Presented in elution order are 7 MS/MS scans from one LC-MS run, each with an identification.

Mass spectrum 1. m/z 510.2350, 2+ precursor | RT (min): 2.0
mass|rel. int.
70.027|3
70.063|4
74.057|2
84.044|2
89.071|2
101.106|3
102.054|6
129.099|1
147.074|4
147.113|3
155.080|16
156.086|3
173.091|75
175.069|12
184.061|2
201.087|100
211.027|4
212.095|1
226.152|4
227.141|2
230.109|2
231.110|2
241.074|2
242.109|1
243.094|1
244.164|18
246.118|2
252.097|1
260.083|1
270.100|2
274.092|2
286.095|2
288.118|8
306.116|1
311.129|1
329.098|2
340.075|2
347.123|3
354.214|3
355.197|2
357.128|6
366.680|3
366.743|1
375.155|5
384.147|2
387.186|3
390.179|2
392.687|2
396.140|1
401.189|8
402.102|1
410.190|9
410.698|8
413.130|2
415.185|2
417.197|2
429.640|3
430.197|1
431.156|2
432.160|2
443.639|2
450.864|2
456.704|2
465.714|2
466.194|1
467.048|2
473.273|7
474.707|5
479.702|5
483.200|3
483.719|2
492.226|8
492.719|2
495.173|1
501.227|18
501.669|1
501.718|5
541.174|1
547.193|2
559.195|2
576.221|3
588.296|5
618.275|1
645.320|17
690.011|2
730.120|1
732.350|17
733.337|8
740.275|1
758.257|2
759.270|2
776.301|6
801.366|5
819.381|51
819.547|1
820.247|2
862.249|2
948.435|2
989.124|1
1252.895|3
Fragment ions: 147.113 -> y1 +K, 244.164 -> y2 +P, 473.273 -> y4 +TQ, 588.296 -> y5 +D, 645.320 -> y6 +G, 732.350 -> y7 +S, 366.680 -> y7²⁺, 819.381 -> y8 +S, 410.190 -> y8²⁺, 948.435 -> y9 +E, 201.087 -> b2 +AE, 288.118 -> b3 +S, 375.155 -> b4 +S, 547.193 -> b6 +GD, 776.301 -> b8 +TQ, 226.152 -> y2-H2O, 227.141 -> y2-NH3, 354.214 -> y3-H2O, 355.197 -> y3-NH3, 801.366 -> y8-H2O, 401.189 -> y8-H2O²⁺, 465.714 -> y9-H2O²⁺, 759.270 -> b8-NH3, 173.091 -> a2, 501.227 -> prec-H2O²⁺, 501.718 -> prec-NH3²⁺, 147.074 -> internal SS-CO, 175.069 -> internal SS, 70.063 -> immonium P, 84.044 -> immonium E-H2O, 101.106 -> immonium K, 102.054 -> immonium E
Proposed sequence: AESSGDTQPK 99%
Error: -1.2 ppm
Intensity explained: 71%
Backbone bonds with an ion: 8 of 9
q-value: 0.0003
From protein: PGF-CTERM sorting domain-containing protein (HFX_2459, I3R7D4)
Residues: 774-783

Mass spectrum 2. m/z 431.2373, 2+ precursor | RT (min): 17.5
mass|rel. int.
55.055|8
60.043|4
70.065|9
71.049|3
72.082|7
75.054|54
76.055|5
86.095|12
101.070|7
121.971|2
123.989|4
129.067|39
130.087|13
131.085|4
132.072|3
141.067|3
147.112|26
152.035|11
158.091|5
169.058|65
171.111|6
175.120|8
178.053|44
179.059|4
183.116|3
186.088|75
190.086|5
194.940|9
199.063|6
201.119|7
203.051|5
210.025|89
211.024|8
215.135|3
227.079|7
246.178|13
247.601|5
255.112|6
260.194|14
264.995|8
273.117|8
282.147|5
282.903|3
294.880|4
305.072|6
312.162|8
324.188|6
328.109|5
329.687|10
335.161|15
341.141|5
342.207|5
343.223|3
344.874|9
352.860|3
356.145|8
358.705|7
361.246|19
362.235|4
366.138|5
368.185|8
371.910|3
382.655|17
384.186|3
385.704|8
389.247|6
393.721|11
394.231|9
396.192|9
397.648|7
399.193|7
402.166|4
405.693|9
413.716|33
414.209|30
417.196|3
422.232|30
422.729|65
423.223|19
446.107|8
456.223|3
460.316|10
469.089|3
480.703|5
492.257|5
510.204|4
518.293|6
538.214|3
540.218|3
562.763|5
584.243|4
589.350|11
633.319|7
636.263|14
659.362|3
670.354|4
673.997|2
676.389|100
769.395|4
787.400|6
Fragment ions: 147.112 -> y1 +K, 260.194 -> y2 +I, 361.246 -> y3 +T, 460.316 -> y4 +V, 589.350 -> y5 +E, 676.389 -> y6 +S, 186.088 -> b2 +GQ, 273.117 -> b3 +S, 402.166 -> b4 +E, 130.087 -> y1-NH3, 659.362 -> y6-NH3, 329.687 -> y6-H2O²⁺, 393.721 -> y7-H2O²⁺, 169.058 -> b2-NH3, 255.112 -> b3-H2O, 158.091 -> a2, 422.232 -> prec-H2O²⁺, 422.729 -> prec-NH3²⁺, 417.196 -> internal SEVT, 72.082 -> immonium V, 86.095 -> immonium L/I, 101.070 -> immonium Q
Proposed sequence: GQSEVTIK 99%
Error: -0.3 ppm
Intensity explained: 41%
Backbone bonds with an ion: 6 of 7
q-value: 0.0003
From protein: Halocyanin (petE, I3R2Q8)
Residues: 55-62

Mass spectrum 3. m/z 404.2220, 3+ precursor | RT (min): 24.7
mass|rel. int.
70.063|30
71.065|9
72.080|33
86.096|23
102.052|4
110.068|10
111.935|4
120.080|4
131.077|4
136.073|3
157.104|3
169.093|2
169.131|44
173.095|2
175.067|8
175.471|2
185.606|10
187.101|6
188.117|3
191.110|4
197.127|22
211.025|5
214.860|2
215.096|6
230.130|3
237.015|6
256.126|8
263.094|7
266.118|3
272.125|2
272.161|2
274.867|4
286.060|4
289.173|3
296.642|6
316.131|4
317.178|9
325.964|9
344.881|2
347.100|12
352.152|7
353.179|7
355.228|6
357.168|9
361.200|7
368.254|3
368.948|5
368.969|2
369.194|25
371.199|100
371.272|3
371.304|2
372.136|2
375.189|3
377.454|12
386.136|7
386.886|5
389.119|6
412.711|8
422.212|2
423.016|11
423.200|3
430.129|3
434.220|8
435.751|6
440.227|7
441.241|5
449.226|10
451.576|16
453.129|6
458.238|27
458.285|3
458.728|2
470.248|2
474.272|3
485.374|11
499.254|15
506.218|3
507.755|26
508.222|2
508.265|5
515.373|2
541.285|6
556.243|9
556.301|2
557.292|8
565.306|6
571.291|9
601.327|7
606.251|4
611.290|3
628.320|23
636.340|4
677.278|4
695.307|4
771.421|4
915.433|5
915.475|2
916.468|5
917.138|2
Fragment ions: 369.194 -> y3 +HGR, 541.285 -> y5 +TA, 628.320 -> y6 +S, 371.199 -> y7²⁺ +L, 915.475 -> y9 +SS, 458.238 -> y9²⁺, 556.301 -> y11²⁺ +PV, 197.127 -> b2 +VP, 771.421 -> b8, 611.290 -> y6-NH3, 449.226 -> y9-H2O²⁺, 499.254 -> y10-NH3²⁺, 169.131 -> a2, 375.189 -> internal SSLS, 70.063 -> immonium P, 72.080 -> immonium V, 86.096 -> immonium L/I
Proposed sequence: VPVSSLSTAHGR 99%
Error: -2.0 ppm
Intensity explained: 45%
Backbone bonds with an ion: 8 of 11
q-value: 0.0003
From protein: A24 family peptidase (pppA, I3R8U1)
Residues: 169-180

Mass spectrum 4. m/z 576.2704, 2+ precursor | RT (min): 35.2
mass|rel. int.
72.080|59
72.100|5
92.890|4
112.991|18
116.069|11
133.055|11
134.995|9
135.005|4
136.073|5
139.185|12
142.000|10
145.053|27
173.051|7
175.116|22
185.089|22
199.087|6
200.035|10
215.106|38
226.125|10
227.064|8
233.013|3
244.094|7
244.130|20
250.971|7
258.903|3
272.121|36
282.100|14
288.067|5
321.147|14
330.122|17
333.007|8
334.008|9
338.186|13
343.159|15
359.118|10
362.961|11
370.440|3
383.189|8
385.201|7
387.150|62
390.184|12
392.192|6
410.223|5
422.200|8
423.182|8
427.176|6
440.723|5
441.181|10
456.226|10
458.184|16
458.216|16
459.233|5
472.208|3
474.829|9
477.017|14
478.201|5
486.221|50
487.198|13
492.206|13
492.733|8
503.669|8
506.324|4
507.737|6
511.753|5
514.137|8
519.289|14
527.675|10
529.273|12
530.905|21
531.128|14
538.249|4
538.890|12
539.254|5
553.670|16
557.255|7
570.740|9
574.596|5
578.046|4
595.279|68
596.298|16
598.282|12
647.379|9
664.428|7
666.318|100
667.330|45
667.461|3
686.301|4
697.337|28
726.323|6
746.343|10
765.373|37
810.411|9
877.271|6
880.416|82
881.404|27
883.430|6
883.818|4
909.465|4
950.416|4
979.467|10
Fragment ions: 175.116 -> y1 +R, 338.186 -> y2 +Y, 595.279 -> y5 +GEA, 666.318 -> y6 +A, 880.416 -> y8 +DV, 979.467 -> y9 +V, 272.121 -> b3 +DGV, 387.150 -> b4 +D, 486.221 -> b5 +V, 557.255 -> b6 +A, 392.192 -> y3-NH3, 539.254 -> b6-H2O, 244.130 -> a3, 343.159 -> internal DVAG, 72.080 -> immonium V, 136.073 -> immonium Y
Proposed sequence: DGVDVAGEAYR 99%
Error: +0.7 ppm
Intensity explained: 38%
Backbone bonds with an ion: 7 of 10
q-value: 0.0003
From protein: Poly(3-hydroxyalkanoate) polymerase subunit PhaC (phaC1, I3R7Z6)
Residues: 256-266

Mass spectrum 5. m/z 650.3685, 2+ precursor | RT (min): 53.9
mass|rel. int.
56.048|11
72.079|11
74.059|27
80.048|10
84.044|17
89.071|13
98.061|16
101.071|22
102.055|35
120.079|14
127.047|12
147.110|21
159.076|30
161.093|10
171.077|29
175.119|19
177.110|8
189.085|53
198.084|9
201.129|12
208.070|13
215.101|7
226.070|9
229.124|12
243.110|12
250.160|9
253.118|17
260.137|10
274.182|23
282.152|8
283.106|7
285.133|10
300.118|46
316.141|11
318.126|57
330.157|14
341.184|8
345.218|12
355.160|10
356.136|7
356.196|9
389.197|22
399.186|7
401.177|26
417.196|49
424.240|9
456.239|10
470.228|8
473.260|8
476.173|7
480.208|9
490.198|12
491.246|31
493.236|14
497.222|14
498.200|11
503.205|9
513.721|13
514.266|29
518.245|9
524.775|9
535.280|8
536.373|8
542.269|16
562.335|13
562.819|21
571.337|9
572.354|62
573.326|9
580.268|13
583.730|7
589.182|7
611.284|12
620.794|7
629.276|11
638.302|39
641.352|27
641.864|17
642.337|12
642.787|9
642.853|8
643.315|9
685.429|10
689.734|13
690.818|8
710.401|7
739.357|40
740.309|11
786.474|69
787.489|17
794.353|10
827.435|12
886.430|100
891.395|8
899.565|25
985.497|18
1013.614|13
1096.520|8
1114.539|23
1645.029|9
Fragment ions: 175.119 -> y1 +R, 274.182 -> y2 +V, 345.218 -> y3 +A, 572.354 -> y5 +VQ, 685.429 -> y6 +I, 786.474 -> y7 +T, 899.565 -> y8 +L, 1013.614 -> y9 +N, 571.337 -> y10²⁺ +Q, 159.076 -> b2 +SA, 401.177 -> b4 +QN, 514.266 -> b5 +L, 562.335 -> y10-H2O²⁺, 562.819 -> y10-NH3²⁺, 641.864 -> prec-NH3²⁺, 72.079 -> immonium V, 74.059 -> immonium T, 84.044 -> immonium Q-NH3, 101.071 -> immonium Q
Proposed sequence: SAQNLTIVQAVR 99%
Error: -6.3 ppm
Intensity explained: 26%
Backbone bonds with an ion: 9 of 11
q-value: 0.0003
From protein: 2-oxoisovalerate dehydrogenase (pdhB1, I3R8Q7)
Residues: 2-13

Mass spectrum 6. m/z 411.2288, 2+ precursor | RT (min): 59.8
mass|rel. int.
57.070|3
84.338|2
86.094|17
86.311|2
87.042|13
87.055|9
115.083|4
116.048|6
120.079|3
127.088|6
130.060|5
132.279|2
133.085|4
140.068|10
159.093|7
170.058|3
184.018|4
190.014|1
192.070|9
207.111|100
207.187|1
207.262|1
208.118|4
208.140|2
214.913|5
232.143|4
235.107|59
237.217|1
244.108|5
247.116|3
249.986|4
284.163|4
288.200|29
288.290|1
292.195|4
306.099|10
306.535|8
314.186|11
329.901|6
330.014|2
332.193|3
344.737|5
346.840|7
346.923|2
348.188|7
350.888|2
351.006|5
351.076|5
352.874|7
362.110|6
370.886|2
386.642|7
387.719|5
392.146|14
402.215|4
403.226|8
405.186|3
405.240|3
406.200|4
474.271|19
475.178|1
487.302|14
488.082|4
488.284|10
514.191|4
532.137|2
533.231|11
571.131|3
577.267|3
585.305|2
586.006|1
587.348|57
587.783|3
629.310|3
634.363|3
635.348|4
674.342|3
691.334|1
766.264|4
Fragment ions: 288.200 -> y2 +LR, 403.226 -> y3 +D, 474.271 -> y4 +A, 587.348 -> y5 +L, 235.107 -> b2 +SF, 348.188 -> b3 +L, 207.111 -> a2, 402.215 -> prec-H2O²⁺, 332.193 -> internal FLA, 86.094 -> immonium L/I, 120.079 -> immonium F
Proposed sequence: SFLADLR 90%
Error: -1.5 ppm
Intensity explained: 49%
Backbone bonds with an ion: 4 of 6
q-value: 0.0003
From protein: Uncharacterized protein (HFX_1146, I3R3Q2)
Residues: 2-8

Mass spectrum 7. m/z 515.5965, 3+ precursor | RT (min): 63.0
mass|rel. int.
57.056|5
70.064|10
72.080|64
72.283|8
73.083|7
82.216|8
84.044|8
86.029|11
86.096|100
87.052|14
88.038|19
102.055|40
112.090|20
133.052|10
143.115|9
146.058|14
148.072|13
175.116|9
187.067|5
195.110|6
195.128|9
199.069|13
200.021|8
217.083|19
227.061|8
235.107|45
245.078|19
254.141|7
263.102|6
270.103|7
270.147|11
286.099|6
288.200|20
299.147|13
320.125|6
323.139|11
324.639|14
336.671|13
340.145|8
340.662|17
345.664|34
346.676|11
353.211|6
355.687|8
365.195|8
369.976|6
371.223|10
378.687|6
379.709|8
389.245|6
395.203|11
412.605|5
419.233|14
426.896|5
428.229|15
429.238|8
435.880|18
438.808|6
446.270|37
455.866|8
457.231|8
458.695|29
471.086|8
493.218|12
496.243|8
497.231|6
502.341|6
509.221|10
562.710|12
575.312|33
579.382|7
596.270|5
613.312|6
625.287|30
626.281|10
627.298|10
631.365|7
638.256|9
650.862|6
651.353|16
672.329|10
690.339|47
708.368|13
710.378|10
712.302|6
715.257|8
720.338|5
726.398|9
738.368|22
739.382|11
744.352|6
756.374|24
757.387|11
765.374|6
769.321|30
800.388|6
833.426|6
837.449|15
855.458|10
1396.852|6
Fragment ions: 175.116 -> y1 +R, 288.200 -> y2 +I, 389.245 -> y3 +T, 195.128 -> y3²⁺, 446.270 -> y4 +G, 575.312 -> y5 +E, 690.339 -> y6 +D, 395.203 -> y7²⁺ +V, 650.862 -> y11²⁺, 708.368 -> y12²⁺ +D, 245.078 -> b2 +ED, 756.374 -> b6, 855.458 -> b7 +V, 428.229 -> b7²⁺, 429.238 -> y4-NH3, 672.329 -> y6-H2O, 336.671 -> y6-H2O²⁺, 227.061 -> b2-H2O, 340.145 -> b3-H2O, 496.243 -> b4-H2O, 497.231 -> b4-NH3, 625.287 -> b5-H2O, 626.281 -> b5-NH3, 738.368 -> b6-H2O, 837.449 -> b7-H2O, 419.233 -> b7-H2O²⁺, 102.055 -> a1, 217.083 -> a2, 72.080 -> immonium V, 84.044 -> immonium E-H2O, 86.096 -> immonium L/I, 88.038 -> immonium D, 73.083 -> immonium V isotope
Proposed sequence: EDIRELVDEGTIR 90%
Error: -10.7 ppm
Intensity explained: 49%
Backbone bonds with an ion: 9 of 12
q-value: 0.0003
From protein: Large ribosomal subunit protein eL19 (rpl19A, I3R7P1)
Residues: 39-51

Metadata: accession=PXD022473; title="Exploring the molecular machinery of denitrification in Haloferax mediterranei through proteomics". The sample comes from Haloferax mediterranei ATCC 33500. Proteins were digested with trypsin. MS/MS fragmentation: CID.